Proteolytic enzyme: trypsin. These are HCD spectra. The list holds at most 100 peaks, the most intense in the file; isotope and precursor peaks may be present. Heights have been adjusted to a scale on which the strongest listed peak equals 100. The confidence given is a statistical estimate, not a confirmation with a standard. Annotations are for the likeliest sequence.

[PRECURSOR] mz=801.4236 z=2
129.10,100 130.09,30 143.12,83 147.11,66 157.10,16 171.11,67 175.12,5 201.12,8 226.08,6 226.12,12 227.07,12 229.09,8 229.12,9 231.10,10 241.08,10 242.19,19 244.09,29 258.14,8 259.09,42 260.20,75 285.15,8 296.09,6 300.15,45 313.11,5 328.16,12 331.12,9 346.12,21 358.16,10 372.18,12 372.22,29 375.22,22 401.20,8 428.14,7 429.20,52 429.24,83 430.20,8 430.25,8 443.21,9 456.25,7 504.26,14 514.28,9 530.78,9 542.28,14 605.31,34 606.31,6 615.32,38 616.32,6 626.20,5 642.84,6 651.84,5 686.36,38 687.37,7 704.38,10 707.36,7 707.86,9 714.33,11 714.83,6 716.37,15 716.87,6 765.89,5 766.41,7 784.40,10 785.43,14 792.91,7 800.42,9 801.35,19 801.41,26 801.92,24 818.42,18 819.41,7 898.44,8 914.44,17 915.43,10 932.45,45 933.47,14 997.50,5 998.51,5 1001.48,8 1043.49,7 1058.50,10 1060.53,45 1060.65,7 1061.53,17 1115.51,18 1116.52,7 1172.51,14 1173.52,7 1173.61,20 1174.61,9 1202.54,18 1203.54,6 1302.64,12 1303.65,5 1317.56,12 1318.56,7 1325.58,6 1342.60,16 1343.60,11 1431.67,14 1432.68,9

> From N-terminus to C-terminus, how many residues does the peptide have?
Residue count: 14.

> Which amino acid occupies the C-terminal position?
Lysine [K].

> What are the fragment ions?
147.11	y1 +K
260.20	y2 +I
375.22	y3 +D
504.26	y4 +E
605.31	y5 +T
704.38	y6 +V
818.42	y7 +N
530.78	y9²⁺ +KN
651.84	y11²⁺ +EL
716.37	y12²⁺ +E
171.11	b2 +AV
300.15	b3 +E
429.20	b4 +E
542.28	b5 +L
129.10	y1-H2O
130.09	y1-NH3
242.19	y2-H2O
401.20	y7-NH3²⁺
915.43	y8-NH3
642.84	y11-H2O²⁺
707.36	y12-H2O²⁺
766.41	b7-H2O
143.12	a2
514.28	a5
792.91	precursor-NH3²⁺
201.12	internal VT
229.09	internal NN
229.12	internal VE
231.10	internal TE
241.08	internal EE-H2O
259.09	internal EE
328.16	internal NNV
346.12	internal TED
358.16	internal VEE
372.18	internal EEL
456.25	internal KNNV
430.20	b4+i
707.86	y12-H2O²⁺+i
716.87	y12²⁺+i

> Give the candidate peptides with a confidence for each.
AVEELKNNVTEDIK
Confidence: 99%

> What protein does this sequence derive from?
Nesprin-2 (SYNE2, Q8WXH0), residues 899 to 912.

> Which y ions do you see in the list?
y1, y2, y3, y4, y5, y6, y7, y9, y11 and y12.

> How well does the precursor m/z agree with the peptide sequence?
The theoretical value, m/z 801.4227, yields a relative error of +1.1 ppm.

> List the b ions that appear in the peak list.
b2, b3, b4 and b5.